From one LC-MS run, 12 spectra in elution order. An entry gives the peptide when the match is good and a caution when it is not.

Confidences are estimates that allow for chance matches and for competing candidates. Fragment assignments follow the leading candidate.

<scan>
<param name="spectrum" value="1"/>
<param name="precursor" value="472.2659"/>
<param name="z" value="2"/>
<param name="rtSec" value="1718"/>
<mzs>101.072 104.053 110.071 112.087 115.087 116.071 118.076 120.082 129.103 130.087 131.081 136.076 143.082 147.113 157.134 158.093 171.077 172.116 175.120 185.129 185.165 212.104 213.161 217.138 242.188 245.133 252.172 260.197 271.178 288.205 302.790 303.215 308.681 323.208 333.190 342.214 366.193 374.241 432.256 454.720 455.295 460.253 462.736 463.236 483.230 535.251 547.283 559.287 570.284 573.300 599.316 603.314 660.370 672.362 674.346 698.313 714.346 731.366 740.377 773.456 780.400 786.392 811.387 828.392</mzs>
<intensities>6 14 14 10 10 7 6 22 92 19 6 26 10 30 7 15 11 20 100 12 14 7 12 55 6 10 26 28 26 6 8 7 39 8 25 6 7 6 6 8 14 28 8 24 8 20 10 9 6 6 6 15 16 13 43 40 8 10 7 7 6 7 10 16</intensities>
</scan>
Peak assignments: y1 +K (147.113) | y2 +L (260.197) | y3 +N (374.241) | y4^2 +D (245.133) | y5 +N (603.314) | y6 +A (674.346) | b5 (570.284) | y1-H2O (129.103) | y1-NH3 (130.087) | b2-H2O (252.172) | b3-H2O (323.208) | b7-NH3 (780.400) | a2 (242.188)
Assignment: [Formyl]-LKANDNLK (prob. 90%)
Precursor error: +4.0 ppm
Cleavages seen: 6 of 7

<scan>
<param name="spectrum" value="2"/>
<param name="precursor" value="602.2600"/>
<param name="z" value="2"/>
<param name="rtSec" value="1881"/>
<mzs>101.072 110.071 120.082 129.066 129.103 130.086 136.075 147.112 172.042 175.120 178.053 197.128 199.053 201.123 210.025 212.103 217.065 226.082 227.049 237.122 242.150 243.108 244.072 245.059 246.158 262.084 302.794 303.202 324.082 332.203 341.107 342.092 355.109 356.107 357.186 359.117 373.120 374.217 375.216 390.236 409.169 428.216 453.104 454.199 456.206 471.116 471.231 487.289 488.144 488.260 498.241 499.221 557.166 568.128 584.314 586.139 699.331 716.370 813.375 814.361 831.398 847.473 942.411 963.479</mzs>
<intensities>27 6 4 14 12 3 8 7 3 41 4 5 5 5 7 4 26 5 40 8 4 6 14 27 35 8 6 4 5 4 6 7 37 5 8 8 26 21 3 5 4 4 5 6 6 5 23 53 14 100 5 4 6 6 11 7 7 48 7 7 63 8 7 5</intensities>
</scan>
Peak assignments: y1 +R (175.120) | y2 +A (246.158) | y3 +Q (374.217) | y4 +N (488.260) | y6 +DI (716.370) | y7 +D (831.398) | b2 +C[Pyro-carbamidomethyl]T (245.059) | b3 +Q (373.120) | b4 +D (488.144) | y3-NH3 (357.186) | y4-NH3 (471.231) | y5-NH3 (584.314) | b2-H2O (227.049) | b3-H2O (355.109) | b4-NH3 (471.116) | a2 (217.065) | internal NQ (243.108) | immonium Q (101.072)
Assignment: C[Pyro-carbamidomethyl]TQDDINQAR (prob. 75%)

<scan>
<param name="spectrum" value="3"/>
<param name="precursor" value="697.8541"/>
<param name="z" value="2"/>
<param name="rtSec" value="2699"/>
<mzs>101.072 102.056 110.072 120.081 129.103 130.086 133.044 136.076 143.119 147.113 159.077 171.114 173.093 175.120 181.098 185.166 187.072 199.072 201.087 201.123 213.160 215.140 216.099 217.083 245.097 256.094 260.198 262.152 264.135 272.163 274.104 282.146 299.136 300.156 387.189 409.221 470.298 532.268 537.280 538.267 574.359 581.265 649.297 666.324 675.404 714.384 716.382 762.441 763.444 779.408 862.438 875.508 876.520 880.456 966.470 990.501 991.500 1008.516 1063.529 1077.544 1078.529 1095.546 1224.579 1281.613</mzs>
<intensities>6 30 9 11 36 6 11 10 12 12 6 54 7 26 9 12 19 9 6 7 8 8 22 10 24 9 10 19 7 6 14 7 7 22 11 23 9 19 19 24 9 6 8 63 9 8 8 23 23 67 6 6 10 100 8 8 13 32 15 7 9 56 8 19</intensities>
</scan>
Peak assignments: y1 +R (175.120) | y2 +S (262.152) | y3 +F (409.221) | y4 +Q[Deamidated] (538.267) | y5 +Q (666.324) | y6 +L (779.408) | y7 +T (880.456) | y8 +Q (1008.516) | y9 +S (1095.546) | y11 +GE (1281.613) | b2 +LG (171.114) | b3 +E (300.156) | b4 +S (387.189) | y5-NH3 (649.297) | y7-H2O (862.438) | y8-H2O (990.501) | y9-H2O (1077.544) | y9-NH3 (1078.529) | b3-H2O (282.146) | a2 (143.119) | a3 (272.163) | internal GE-CO (159.077) | internal GE (187.072) | internal ES-H2O (199.072) | internal TL (215.140) | internal SQ (216.099) | internal ES (217.083) | internal GES-H2O (256.094) | internal GES (274.104) | immonium Q (101.072) | immonium E (102.056) | immonium F (120.081)
Assignment: LGESQTLQQ[Deamidated]FSR (prob. 60%) / LGESQTLQ[Deamidated]QFSR (prob. 35%)

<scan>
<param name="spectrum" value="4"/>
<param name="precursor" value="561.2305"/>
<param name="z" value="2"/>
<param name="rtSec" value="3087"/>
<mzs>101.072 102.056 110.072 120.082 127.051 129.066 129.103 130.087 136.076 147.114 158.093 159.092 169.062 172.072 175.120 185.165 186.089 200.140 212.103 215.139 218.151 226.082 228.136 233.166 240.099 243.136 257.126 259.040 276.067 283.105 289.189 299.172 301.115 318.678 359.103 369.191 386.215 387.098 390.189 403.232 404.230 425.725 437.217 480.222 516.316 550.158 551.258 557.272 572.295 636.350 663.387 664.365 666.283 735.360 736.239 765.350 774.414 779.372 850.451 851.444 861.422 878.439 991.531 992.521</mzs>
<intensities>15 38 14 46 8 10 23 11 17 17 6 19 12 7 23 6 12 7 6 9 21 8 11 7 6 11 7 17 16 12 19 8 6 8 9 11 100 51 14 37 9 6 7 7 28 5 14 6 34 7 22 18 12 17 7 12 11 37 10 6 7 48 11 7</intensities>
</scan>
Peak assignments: y1 +R (175.120) | y3 +PN (386.215) | y4 +W (572.295) | y5 +Y (735.360) | b2 +C[Pyro-carbamidomethyl]D (259.040) | b3 +Q (387.098) | b4 +Y (550.158) | b5 +W (736.239) | y1-NH3 (158.093) | y3-NH3 (369.191) | a3 (359.103) | immonium Q (101.072) | immonium Y (136.076) | immonium W (159.092)
Assignment: C[Pyro-carbamidomethyl]DQYWPNR (prob. 70%)

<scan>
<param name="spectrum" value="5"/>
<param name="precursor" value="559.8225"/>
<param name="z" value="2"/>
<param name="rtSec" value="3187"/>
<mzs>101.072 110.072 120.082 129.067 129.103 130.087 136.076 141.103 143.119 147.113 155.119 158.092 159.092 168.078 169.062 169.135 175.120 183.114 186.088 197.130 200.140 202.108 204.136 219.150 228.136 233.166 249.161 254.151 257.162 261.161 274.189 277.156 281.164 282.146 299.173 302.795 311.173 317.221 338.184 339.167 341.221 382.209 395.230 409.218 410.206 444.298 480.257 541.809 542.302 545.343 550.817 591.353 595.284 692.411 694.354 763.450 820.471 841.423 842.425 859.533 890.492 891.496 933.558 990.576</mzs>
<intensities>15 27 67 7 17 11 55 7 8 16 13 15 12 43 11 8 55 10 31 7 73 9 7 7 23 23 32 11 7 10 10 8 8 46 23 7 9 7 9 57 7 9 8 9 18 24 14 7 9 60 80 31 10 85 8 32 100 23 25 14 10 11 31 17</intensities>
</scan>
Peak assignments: y1 +R (175.120) | y2 +V (274.189) | y4 +AV (444.298) | y5 +T (545.343) | y6 +F (692.411) | y7 +A (763.450) | y8 +G (820.471) | y9 +L (933.558) | y10 +G (990.576) | b2 +QG (186.088) | b3 +L (299.173) | y2-NH3 (257.162) | b2-H2O (168.078) | b2-NH3 (169.062) | b3-H2O (281.164) | b3-NH3 (282.146) | b4-H2O (338.184) | b4-NH3 (339.167) | b5-H2O (409.218) | b5-NH3 (410.206) | a1 (101.072) | a2 (158.092) | p-H2O^2 (550.817) | internal GA (129.067) | internal GLG (228.136) | immonium F (120.082)
Assignment: QGLGAFTAVVR (prob. 99%)
Precursor error: +5.4 ppm
Cleavages seen: 9 of 10
Cleavage: one end was not made by the enzyme

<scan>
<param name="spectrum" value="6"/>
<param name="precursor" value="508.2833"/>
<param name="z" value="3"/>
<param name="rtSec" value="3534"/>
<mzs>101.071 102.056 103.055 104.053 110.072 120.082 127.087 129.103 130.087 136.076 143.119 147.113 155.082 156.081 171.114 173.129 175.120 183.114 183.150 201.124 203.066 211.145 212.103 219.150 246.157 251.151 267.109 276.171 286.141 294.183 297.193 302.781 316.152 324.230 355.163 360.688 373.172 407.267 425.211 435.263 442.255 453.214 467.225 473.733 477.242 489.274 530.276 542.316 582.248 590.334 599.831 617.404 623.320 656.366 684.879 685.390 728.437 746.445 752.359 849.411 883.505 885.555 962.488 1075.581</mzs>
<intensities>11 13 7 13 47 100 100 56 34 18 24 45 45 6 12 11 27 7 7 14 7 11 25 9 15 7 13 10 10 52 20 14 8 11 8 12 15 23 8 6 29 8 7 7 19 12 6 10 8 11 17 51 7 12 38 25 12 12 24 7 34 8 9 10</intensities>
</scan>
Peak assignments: y1 +K (147.113) | y2 +F (294.183) | y3 +L (407.267) | y5 +PL (617.404) | y6 +E (746.445) | y7 +H (883.505) | y7^2 (442.255) | y9^2 +SI (542.316) | y10^2 +N[Deamidated] (599.831) | y11^2 +L (656.366) | y12^2 +G (684.879) | y13^3 +P (489.274) | b2 +GP (155.082) | b3 +G (212.103) | y1-H2O (129.103) | y1-NH3 (130.087) | y2-H2O (276.171) | y6-H2O (728.437) | a2 (127.087) | internal GL-CO (143.119) | internal GL (171.114) | internal SI-CO (173.129) | internal SI-H2O (183.114) | internal PL-CO (183.150) | internal SI (201.124) | internal N[Deamidated]S (203.066) | internal PL (211.145) | internal IH (251.151) | internal HE (267.109) | internal GLN[Deamidated] (286.141) | internal LN[Deamidated]S (316.152) | internal PLL (324.230) | internal GLN[Deamidated]S (373.172) | internal N[Deamidated]SIH (453.214) | internal SIHE (467.225) | immonium E (102.056) | immonium H (110.072) | immonium F (120.082)
Assignment: GPGLN[Deamidated]SIHEPLLFK (prob. 99%)
Precursor error: +5.9 ppm
Cleavages seen: 11 of 13

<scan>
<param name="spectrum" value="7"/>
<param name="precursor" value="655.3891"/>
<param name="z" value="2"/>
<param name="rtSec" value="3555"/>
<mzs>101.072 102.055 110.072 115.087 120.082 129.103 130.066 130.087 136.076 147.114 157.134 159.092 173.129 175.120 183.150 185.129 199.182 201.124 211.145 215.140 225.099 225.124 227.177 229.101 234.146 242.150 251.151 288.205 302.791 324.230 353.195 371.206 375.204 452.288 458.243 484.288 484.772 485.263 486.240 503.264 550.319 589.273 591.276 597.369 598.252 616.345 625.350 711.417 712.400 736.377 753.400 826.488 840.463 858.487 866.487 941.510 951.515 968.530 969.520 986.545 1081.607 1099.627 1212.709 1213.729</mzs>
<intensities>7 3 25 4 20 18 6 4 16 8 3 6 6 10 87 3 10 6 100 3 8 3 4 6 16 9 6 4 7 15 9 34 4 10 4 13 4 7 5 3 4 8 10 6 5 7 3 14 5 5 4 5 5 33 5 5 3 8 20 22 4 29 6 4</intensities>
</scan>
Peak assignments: y1 +K (147.114) | y2 +S (234.146) | y3 +H (371.206) | y4 +L (484.288) | y5 +L (597.369) | y6 +N (711.417) | y7 +F (858.487) | y8 +Q (986.545) | y9 +I (1099.627) | y9^2 (550.319) | y10 +L (1212.709) | b2 +PL (211.145) | b3 +I (324.230) | b4 +Q (452.288) | b7 +FNL (826.488) | y1-H2O (129.103) | y1-NH3 (130.087) | y3-H2O (353.195) | y8-H2O (968.530) | y8-NH3 (969.520) | y8-H2O^2 (484.772) | y8-NH3^2 (485.263) | a2 (183.150) | internal LI-CO (199.182) | internal HS (225.099) | internal LI (227.177) | internal IQ (242.150) | internal LH (251.151) | internal FNL (375.204) | internal IQFN (503.264) | immonium Q (101.072) | immonium H (110.072) | immonium F (120.082)
Assignment: PLIQFNLLHSK (prob. 99%)
Precursor error: +6.3 ppm
Cleavages seen: 10 of 10
Cleavage: one end was not made by the enzyme

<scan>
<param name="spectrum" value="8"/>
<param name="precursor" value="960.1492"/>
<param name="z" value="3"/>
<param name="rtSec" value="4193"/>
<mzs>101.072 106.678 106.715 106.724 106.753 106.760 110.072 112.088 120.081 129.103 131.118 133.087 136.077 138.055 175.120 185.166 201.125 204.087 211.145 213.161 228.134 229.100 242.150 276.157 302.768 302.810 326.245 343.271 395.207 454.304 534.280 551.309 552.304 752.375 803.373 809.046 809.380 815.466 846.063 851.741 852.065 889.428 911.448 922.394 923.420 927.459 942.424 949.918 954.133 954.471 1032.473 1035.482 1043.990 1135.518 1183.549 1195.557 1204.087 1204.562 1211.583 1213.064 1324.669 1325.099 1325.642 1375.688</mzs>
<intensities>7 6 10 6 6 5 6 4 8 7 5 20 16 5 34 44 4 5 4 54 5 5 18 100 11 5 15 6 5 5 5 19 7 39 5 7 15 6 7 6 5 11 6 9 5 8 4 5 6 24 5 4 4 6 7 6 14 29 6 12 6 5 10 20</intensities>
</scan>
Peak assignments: y1 +R (175.120) | y4 +GYR (551.309) | y4^2 (276.157) | y12^2 (752.375) | y21^2 (1213.064) | y23^3 +LQ (889.428) | b2 +VI (213.161) | b3 +L (326.245) | b4 +Q (454.304) | b7 +PLE[Cation:Na] (815.466) | b13 (1375.688) | y4-NH3 (534.280) | y7-NH3 (911.448) | y21-NH3^2 (1204.562) | a2 (185.166) | p-NH3^3 (954.471) | internal PL (211.145) | internal IN (228.134) | internal LQ (242.150) | immonium Q (101.072) | immonium R-NH3 (112.088) | immonium Y (136.077)
Assignment: VILQPLEGIMGSDYINANYVDGYRR and a sodium ion in place of a proton (+21.982 Da), position not fixed by the fragments (prob. 40%)

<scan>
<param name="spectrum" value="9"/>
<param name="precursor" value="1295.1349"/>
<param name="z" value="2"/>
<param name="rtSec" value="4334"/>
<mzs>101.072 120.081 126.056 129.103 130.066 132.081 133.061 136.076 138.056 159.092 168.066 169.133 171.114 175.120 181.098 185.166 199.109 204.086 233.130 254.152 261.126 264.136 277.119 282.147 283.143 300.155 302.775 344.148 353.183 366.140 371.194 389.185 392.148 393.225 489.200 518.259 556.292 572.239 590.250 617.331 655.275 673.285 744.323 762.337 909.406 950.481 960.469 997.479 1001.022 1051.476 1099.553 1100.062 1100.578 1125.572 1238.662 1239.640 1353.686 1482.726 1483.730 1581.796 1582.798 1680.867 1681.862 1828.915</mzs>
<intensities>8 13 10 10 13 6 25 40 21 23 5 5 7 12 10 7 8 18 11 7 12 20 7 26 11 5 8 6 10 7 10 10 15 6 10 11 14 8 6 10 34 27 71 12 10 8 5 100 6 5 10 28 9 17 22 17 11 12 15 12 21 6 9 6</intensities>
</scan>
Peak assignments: y1 +R (175.120) | y3 +AF (393.225) | y4 +Y (556.292) | y8 (997.479) | y9 +K (1125.572) | y10 +L (1238.662) | y11 +D (1353.686) | y12 +E (1482.726) | y13 +V (1581.796) | y14 +V (1680.867) | y19^2 (1099.553) | b2 +[Formyl]-TF (277.119) | b3 +D (392.148) | b4 +P (489.200) | b5 +T (590.250) | b7 +TA (762.337) | b8 +F (909.406) | b5-H2O (572.239) | b6-H2O (673.285) | b7-H2O (744.323) | internal PT-CO (171.114) | internal PT-H2O (181.098) | internal PT (199.109) | internal PTT-H2O (282.147) | internal PTT (300.155) | internal VED (344.148) | internal PTTA (371.194) | internal PTTAFV (617.331) | immonium F (120.081) | immonium Y (136.076) | y12 iso1 (1483.730) | y13 iso1 (1582.798) | y14 iso1 (1681.862)
Assignment: [Formyl]-TFDPTTAFVVEDLKPNTEYAFR (prob. 85%)
Precursor error: +4.5 ppm
Cleavages seen: 15 of 21

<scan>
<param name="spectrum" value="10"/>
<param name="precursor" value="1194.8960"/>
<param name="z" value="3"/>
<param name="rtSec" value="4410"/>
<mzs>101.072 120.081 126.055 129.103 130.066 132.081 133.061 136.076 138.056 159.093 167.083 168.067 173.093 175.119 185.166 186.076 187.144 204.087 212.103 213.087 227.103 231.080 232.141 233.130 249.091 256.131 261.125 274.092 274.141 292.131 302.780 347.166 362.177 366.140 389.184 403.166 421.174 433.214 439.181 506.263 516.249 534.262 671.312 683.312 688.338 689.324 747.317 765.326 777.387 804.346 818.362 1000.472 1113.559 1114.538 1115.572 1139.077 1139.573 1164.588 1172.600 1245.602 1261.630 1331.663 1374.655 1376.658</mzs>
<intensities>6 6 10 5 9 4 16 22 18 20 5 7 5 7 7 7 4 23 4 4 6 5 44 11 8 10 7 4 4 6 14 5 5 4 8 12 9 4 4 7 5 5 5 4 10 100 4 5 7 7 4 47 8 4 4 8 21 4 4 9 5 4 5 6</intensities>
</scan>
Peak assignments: y1 +R (175.119) | y2 +G (232.141) | y3 +N[Deamidated] (347.166) | y7 (689.324) | y8 +D (804.346) | y10 +PV (1000.472) | y11 +L (1113.559) | y13^2 +DF (688.338) | y20^2 (1139.077) | b2 +TA (173.093) | b3 +T (274.141) | b4 +M[Oxidation] (421.174) | b5 +L (534.262) | b7 +C[Carbamidomethyl]A (765.326) | y7-H2O (671.312) | b3-H2O (256.131) | b4-H2O (403.166) | b5-H2O (516.249) | b7-H2O (747.317) | b8-H2O (818.362) | a5 (506.263) | internal NP (212.103) | internal PD (213.087) | internal PE (227.103) | internal TM[Oxidation]-H2O (231.080) | internal TM[Oxidation] (249.091) | internal TM[Oxidation]L (362.177) | internal ATM[Oxidation]L (433.214) | internal PDPE (439.181) | immonium F (120.081) | immonium W (159.093) | y20^2 iso1 (1139.573)
Assignment: TATM[Oxidation]LC[Carbamidomethyl]AASGNPDPEITWFKDFLPVDPSASN[Deamidated]GR (prob. 90%)
Precursor error: +6.1 ppm
Cleavages seen: 14 of 32

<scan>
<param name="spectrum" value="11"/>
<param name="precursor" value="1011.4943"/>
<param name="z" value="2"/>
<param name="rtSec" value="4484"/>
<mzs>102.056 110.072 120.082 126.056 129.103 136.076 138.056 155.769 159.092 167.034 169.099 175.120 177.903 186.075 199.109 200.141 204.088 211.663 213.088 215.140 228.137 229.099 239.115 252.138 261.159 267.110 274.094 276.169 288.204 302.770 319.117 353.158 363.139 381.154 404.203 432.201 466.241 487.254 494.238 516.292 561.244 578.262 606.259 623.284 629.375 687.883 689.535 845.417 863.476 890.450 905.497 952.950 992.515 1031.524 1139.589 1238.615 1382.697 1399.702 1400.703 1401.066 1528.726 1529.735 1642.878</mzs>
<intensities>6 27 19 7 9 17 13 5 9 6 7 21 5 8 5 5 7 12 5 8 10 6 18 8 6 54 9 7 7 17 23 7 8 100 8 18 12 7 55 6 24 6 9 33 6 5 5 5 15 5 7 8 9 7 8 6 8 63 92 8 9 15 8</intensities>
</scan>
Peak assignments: y1 +R (175.120) | y2 +L (288.204) | y4 +NN (516.292) | y5 +I (629.375) | y7 +SF (863.476) | y8 +E (992.515) | y9 +F (1139.589) | y11 +PY (1399.702) | b2 +[Formyl]-TH (267.110) | b3 +N (381.154) | b4 +L (494.238) | b5 +E (623.284) | y11-NH3 (1382.697) | b3-H2O (363.139) | b5-NH3 (606.259) | a1 (102.056) | a2 (239.115) | a3 (353.158) | a4 (466.241) | internal NL-CO (200.141) | internal NL (228.137) | internal FI (261.159) | immonium H (110.072) | immonium F (120.082) | immonium Y (136.076) | y11 iso1 (1400.703)
Assignment: [Formyl]-THNLEPYFESFINNLR (prob. 85%)
Precursor error: +4.8 ppm
Cleavages seen: 11 of 15

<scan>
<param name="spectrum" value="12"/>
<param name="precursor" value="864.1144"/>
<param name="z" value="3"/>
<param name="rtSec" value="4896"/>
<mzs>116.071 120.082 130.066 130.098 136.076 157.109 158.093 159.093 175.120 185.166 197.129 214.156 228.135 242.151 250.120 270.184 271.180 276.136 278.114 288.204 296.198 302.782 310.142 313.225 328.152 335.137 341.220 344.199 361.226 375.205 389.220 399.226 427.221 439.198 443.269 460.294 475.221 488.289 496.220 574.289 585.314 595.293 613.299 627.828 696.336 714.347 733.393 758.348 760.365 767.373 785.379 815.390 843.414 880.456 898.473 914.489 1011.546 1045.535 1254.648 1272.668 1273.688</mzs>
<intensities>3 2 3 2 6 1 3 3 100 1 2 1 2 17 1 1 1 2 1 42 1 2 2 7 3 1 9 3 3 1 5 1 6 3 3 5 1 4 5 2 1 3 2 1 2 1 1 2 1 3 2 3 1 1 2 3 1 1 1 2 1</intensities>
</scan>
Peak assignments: y1 +R (175.120) | y2 +I (288.204) | y3 +C[Trioxidation] (439.198) | y4 +G (496.220) | y5 +V (595.293) | y6 +Y (758.348) | b3 +AGL (242.151) | b4 +V (341.220) | b5 +F (488.289) | b12 (1272.668) | y1-H2O (157.109) | y1-NH3 (158.093) | y2-NH3 (271.180) | b12-H2O (1254.648) | a3 (214.156) | a4 (313.225) | a5 (460.294) | internal LN (228.135) | internal NY-CO (250.120) | internal GLV (270.184) | internal NY (278.114) | internal PTE-H2O (310.142) | internal PTE (328.152) | internal NYG (335.137) | internal VFP (344.199) | internal PTEV (427.221) | internal FPTE (475.221) | internal PTEVW (613.299) | internal PTEVWT (714.347) | immonium F (120.082) | immonium Y (136.076) | immonium W (159.093)
Assignment: AGLVFPTEVWTALLNYGYVGC[Trioxidation]IR (prob. 90%)
Precursor error: +10.7 ppm
Cleavages seen: 10 of 22

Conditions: The study covers Mus musculus and Rattus norvegicus. The enzyme used for digestion was trypsin. Fragmentation type: HCD.